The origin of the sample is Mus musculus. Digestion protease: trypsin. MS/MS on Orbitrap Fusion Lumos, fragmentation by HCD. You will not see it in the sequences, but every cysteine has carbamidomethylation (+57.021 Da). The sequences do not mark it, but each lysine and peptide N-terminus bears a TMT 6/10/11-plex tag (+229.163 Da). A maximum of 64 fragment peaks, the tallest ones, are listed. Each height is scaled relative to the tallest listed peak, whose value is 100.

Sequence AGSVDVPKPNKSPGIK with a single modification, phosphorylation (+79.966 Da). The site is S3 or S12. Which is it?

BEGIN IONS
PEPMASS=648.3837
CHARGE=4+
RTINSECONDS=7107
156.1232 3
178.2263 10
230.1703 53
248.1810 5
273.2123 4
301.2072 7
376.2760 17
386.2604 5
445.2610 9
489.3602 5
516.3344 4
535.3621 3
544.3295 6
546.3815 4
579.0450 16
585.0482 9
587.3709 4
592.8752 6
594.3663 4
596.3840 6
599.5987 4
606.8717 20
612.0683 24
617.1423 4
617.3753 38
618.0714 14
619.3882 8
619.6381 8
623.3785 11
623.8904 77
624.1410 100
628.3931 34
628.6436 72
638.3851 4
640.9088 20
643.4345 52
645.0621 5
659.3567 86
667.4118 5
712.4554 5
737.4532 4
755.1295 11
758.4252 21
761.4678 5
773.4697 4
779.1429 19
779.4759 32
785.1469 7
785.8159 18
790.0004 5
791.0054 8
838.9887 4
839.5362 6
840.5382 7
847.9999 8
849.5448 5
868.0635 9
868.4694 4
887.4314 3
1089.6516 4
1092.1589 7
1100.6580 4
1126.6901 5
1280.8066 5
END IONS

S12, not S3, is consistent with b8(2+) at 606.8717, b5 at 659.3567 and b6 at 758.4252. AGSVDVPKPNKS[+79.9663]PGIK, modified at S12.

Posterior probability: 0.99
Interpreted peaks: intact tag (230.1703), a1 (273.2123), b1 (301.2072), y1 (376.2760), b3 (445.2610), y2 (489.3602), a4 (516.3344), y6-H3PO4(2+) (535.3621), b4 (544.3295), y3 (546.3815), b11(3+) (594.3663), b8(2+) (606.8717), p-H3PO4(4+) (623.8904), p-H3PO4(4+)+i (624.1410), y8-H3PO4(2+) (640.9088), y4 (643.4345), b5 (659.3567), y5-H3PO4 (712.4554), b6 (758.4252), y10-H3PO4(2+) (868.0635), y8-H3PO4 (1280.8066)